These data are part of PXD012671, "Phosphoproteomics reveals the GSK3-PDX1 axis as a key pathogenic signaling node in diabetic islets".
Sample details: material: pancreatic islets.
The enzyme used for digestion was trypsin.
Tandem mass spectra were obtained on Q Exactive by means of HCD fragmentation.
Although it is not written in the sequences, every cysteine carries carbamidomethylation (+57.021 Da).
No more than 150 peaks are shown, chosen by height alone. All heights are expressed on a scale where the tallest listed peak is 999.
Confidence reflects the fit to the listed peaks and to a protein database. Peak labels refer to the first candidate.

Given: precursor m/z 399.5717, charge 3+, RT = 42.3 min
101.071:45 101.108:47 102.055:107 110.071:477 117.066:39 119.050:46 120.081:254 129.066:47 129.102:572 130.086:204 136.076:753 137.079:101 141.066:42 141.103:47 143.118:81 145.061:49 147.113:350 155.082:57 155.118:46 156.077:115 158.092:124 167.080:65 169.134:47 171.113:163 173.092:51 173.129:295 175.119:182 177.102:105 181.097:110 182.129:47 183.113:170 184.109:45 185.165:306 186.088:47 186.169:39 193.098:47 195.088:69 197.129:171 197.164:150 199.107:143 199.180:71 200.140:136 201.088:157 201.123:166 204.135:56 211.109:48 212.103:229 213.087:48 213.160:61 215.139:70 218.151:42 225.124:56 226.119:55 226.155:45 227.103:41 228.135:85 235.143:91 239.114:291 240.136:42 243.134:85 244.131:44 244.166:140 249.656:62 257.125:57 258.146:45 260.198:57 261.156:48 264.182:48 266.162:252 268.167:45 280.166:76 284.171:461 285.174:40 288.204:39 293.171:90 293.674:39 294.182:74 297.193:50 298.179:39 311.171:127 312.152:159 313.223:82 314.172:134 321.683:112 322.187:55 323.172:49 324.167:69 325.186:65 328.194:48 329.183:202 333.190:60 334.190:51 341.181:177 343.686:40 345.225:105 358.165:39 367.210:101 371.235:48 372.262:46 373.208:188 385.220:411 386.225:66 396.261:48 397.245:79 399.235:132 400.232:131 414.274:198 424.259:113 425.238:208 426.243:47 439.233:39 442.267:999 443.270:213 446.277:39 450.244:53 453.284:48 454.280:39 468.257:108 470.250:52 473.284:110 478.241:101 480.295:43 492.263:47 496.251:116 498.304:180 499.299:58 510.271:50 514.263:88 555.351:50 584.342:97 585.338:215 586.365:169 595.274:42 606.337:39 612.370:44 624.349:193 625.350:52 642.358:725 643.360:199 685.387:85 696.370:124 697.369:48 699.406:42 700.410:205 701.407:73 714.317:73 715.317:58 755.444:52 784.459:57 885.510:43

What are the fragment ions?
a1 = 101.108 | E immonium = 102.055 | H immonium = 110.071 | y1-H2O = 129.102 | y1-NH3 = 130.086 | y1 = 147.113 | b2-H2O = 182.129 | b2-NH3 = 183.113 | y3-H2O 2+ = 184.109 | b2 = 200.140 | internal IGS-H2O = 240.136 | y4 2+ = 249.656 | internal IGS = 258.146 | y2-H2O = 266.162 | y2 = 284.171 | y2 isotope = 285.174 | y5 2+ = 293.171 | y5 2+ isotope = 293.674 | b6-NH3 2+ = 298.179 | b3-H2O = 311.171 | b3-NH3 = 312.152 | internal AEL = 314.172 | y6 2+ = 321.683 | y6 2+ isotope = 322.187 | b3 = 329.183 | y3-H2O = 367.210 | y3 = 385.220 | y3 isotope = 386.225 | a4 = 414.274 | b4-H2O = 424.259 | b4-NH3 = 425.238 | b4-NH3 isotope = 426.243 | internal SLTH = 439.233 | b4 = 442.267 | b4 isotope = 443.270 | y4-H2O = 480.295 | y4 = 498.304 | b5 = 555.351 | y5 = 585.338 | b6 = 612.370 | y6-H2O = 624.349 | y6-H2O isotope = 625.350 | y6 = 642.358 | y6 isotope = 643.360 | b7 = 699.406 | y7 = 755.444

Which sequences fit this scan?
1. KAELIGSLTHK (prob. 0.99)
Further peaks fit a co-eluting peptide: KGPGLYYVDEHGTR (4+), giving y1 = 175.119 | y3 = 333.190 | b5 = 453.284 | y4 = 470.250 | y6 = 714.317